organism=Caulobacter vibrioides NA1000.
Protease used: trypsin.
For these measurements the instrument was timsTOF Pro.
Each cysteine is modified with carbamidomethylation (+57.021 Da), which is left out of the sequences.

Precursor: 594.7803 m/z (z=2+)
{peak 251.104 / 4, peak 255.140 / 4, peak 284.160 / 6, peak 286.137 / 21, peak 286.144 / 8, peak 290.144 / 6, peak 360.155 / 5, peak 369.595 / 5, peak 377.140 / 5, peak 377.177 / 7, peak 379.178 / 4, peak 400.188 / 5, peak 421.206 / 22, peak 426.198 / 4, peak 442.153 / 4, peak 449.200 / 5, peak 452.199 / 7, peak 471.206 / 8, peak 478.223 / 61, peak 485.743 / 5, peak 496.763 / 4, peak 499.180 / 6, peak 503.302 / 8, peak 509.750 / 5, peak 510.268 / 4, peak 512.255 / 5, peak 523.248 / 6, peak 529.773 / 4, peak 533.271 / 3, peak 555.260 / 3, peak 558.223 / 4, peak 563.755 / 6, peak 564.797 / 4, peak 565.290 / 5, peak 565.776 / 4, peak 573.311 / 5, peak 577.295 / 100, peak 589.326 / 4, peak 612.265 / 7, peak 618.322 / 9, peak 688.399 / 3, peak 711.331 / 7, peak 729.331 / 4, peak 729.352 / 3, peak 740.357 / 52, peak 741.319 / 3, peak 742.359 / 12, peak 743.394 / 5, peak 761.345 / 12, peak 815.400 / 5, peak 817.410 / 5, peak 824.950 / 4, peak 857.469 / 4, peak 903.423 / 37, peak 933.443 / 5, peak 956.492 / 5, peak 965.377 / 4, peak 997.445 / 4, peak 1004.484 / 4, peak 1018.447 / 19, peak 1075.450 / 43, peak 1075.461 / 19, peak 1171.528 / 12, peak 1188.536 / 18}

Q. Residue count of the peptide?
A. The peptide has 10 residues.

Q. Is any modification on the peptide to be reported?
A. No.

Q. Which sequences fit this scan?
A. IGDYYVTSDR, probability 99%

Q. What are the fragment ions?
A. 290.144: y2 +DR; 377.177: y3 +S; 478.223: y4 +T; 577.295: y5 +V; 740.357: y6 +Y; 903.423: y7 +Y; 1018.447: y8 +D; 1075.461: y9 +G; 286.137: b3 +IGD; 449.200: b4 +Y; 612.265: b5 +Y; 711.331: b6 +V; 360.155: y3-NH3; 421.206: a4; 426.198: internal-YYV; 499.180: internal-GDYY

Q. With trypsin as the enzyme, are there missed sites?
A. The peptide contains none.

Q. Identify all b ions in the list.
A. b3, b4, b5 and b6.

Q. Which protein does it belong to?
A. Type I restriction-modification system specificity subunit (CCNA_00657, A0A0H3C7H7), residues 287 to 296.

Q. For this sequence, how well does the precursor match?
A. The calculated m/z equals 594.7802; accordingly, the error equals +0.2 ppm.